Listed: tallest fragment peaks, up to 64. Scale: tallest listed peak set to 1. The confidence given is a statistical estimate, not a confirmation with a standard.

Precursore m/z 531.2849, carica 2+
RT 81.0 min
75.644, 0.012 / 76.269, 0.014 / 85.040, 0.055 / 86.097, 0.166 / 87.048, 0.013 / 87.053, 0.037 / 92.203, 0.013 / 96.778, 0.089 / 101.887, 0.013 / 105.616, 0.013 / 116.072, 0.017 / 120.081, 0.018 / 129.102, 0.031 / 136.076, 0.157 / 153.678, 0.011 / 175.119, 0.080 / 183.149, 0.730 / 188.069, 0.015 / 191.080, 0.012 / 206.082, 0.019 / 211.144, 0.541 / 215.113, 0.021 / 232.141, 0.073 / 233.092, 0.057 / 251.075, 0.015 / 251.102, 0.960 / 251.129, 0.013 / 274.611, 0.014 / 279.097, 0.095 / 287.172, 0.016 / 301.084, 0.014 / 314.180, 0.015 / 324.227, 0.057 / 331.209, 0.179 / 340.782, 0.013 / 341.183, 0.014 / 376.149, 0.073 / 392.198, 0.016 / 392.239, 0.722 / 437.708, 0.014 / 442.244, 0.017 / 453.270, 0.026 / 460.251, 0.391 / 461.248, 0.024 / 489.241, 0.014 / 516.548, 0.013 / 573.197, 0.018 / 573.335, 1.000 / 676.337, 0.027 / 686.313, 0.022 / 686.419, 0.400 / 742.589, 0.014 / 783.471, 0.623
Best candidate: DYPLIEVGR
Match confidence: 99%
Modified residues: none
Precursor error: -0.1 ppm
Bond coverage: 7 of 8
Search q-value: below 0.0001
Observed mass: 1060.555 Da
Order not shown by the fragments: D1-Y2
Annotated peaks: 573.34 [y(5)], 251.10 [a(2)], 183.15 [internal PL-CO], 392.24 [y(7)++], 783.47 [y(7)], 211.14 [internal PL], 686.42 [y(6)], 460.25 [y(4)], 331.21 [y(3)], 86.10 [imm. L/I], 136.08 [imm. Y], 279.10 [b(2)], 175.12 [y(1)], 376.15 [b(3)], 232.14 [y(2)], 324.23 [internal PLI], 453.27 [internal PLIE], 215.11 [y(2)-NH3], 442.24 [y(4)-H2O], 287.17 [y(5)++], 314.18 [y(3)-NH3]

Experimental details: Species listed for the study: Escherichia coli and Bacillus subtilis subsp. subtilis 6051-HGW. Recorded for this sample: strain: ATCC 6051; material: cells; medium: Bacillus minimal medium with glucose; treatment: glucose-2-13C labeling; dose: 0% 13C2 glucose (natural abundance). The protein sample was treated with trypsin for digestion. Which instrument and fragmentation? Q Exactive Plus and HCD.